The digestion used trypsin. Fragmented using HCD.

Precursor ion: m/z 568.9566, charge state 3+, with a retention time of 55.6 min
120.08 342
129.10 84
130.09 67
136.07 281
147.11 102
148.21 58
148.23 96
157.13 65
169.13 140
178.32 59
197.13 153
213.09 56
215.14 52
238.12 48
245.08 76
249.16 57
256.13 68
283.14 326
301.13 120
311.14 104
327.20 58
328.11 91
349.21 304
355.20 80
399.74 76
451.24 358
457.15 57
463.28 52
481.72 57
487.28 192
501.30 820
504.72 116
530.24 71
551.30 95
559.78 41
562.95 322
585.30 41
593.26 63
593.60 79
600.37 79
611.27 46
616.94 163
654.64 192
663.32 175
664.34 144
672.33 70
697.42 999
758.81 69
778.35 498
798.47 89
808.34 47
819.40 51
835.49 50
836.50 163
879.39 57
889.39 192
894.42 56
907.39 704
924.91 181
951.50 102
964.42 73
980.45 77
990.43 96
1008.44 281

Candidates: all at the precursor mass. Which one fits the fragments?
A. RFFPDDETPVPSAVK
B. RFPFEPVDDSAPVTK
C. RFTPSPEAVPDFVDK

Answer: A
Count the b and y ions that match: 13 for A, 1 for B and 1 for C.

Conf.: 0.99
Interpreted peaks: F immonium at 120.08 | y1-H2O at 129.10 | y1-NH3 at 130.09 | y1 at 147.11 | internal PV-CO at 169.13 | internal PV at 197.13 | internal PD at 213.09 | internal PSA-H2O at 238.12 | internal DE at 245.08 | internal PSA at 256.13 | internal PDD at 328.11 | y7 2+ at 349.21 | internal VPSA at 355.20 | y8 2+ at 399.74 | b3 at 451.24 | internal PDDE at 457.15 | y5 at 501.30 | b8 2+ at 504.72 | precursor-H2O 3+ at 562.95 | y6 at 600.37 | b5 at 663.32 | y7 at 697.42 | b6 at 778.35 | y8 at 798.47 | b7 at 907.39 | a8 at 980.45 | b8-H2O at 990.43 | b8 at 1008.44